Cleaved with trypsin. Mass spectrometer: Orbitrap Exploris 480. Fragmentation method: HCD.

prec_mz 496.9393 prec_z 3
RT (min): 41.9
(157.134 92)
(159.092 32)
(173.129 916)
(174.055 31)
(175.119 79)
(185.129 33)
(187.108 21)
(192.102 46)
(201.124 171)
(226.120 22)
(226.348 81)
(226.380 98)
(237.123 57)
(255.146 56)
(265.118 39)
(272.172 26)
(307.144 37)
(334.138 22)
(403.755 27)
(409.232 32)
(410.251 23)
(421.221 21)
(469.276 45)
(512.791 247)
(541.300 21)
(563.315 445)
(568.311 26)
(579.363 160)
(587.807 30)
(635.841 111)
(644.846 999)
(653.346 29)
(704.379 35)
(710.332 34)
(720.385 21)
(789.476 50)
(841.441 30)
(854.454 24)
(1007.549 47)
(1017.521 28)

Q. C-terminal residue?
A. Arginine, written R.

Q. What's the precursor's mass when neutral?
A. 1487.796 Da, calculated as (m/z − 1.00728) × 3.

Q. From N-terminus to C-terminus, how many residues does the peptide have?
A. Number of residues: 13.

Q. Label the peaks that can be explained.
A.
| m/z | ion |
|---|---|
| 173.129 | a2 |
| 175.119 | y1 |
| 201.124 | b2 |
| 237.123 | internal YT-28 |
| 255.146 | y2-17 |
| 265.118 | internal YT |
| 272.172 | y2 |
| 403.755 | y7^2 |
| 469.276 | y8^2 |
| 512.791 | y9^2 |
| 563.315 | y10^2 |
| 579.363 | y5 |
| 635.841 | y11-18^2 |
| 644.846 | y11^2 |
| 789.476 | y7-17 |
| 1007.549 | y9-17 |

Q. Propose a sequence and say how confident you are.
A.
- SLYTSMARPPLPR	0.99

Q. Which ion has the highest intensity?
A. Ion y11^2 is the peak at m/z 644.846: the last 11 residues (YTSMARPPLPR), charge 2+.

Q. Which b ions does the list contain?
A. b2.

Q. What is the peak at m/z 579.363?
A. The signal at m/z 579.363 is annotated y5: the last 5 residues (PPLPR), charge 1+.